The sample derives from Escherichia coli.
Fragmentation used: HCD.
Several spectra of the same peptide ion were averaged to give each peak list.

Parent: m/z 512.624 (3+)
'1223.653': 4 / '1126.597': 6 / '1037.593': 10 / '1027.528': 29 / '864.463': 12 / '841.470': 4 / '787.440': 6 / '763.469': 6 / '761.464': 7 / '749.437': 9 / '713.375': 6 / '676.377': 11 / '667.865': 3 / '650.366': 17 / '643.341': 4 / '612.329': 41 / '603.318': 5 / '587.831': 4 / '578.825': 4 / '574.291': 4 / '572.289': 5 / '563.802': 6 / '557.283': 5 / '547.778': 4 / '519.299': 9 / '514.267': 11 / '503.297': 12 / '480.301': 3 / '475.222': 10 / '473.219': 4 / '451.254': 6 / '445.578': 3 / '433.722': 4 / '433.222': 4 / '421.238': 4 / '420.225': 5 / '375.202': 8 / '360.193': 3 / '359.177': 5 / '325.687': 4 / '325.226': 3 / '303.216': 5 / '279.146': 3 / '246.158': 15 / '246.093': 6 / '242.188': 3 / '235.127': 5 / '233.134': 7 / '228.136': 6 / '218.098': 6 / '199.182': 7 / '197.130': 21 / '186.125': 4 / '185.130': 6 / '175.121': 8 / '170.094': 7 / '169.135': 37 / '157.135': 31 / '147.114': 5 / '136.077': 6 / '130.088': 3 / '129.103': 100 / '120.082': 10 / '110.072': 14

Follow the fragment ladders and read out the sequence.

The precursor m/z of 512.624 at charge 3+ translates to a neutral mass of 1534.850 Da.

y-ion ladder, read starting at the C-terminus, from H2O plus a proton (19.018):
y1 175.121: +156.103 = R
y2 246.158: +71.037 = A
y3 375.202: +129.044 = E
y4 503.297: +128.095 = K
y5 650.366: +147.069 = F
y6 749.437: +99.071 = V
y7 864.463: +115.026 = D
y8 1027.528: +163.065 = Y
y9 1126.597: +99.069 = V
y10 1223.653: +97.056 = P
From the last y ion up to MH+: 312.20 = a gap consistent with R + R

b ladder from the N-terminus, baseline proton = 1.007:
b2 185.130: +184.123 = a gap consistent with A + L/I
b 787.440: +602.310 = residues left unassigned

Between the cleavages of b 185.130 and y 1223.653, by the precursor mass: 128.08 = K

The steps fix (184.123 Da)KPVYDVFKEAR, where a mass stands for residues that they leave open.

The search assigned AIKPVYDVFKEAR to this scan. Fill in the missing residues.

The gap of 184.123 is AI, calculated 184.121.
Total: 1534.851 Da calculated, 1534.850 Da from the precursor.

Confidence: 99%
Assignments:
175.12 → y1 +R
246.16 → y2 +A
375.20 → y3 +E
503.30 → y4 +K
650.37 → y5 +F
325.69 → y5++
749.44 → y6 +V
864.46 → y7 +D
1027.53 → y8 +Y
514.27 → y8++
1126.60 → y9 +V
563.80 → y9++
1223.65 → y10 +P
612.33 → y10++
676.38 → y11++ +K
451.25 → y11+++
185.13 → b2 +AI
787.44 → b7
667.87 → y11-NH3++
197.13 → b4-NH3++
157.14 → a2
242.19 → int(IK)
325.23 → int(KPV)
360.19 → int(PVY)
475.22 → int(PVYD)
574.29 → int(PVYDV)
120.08 → Imm-F
136.08 → Imm-Y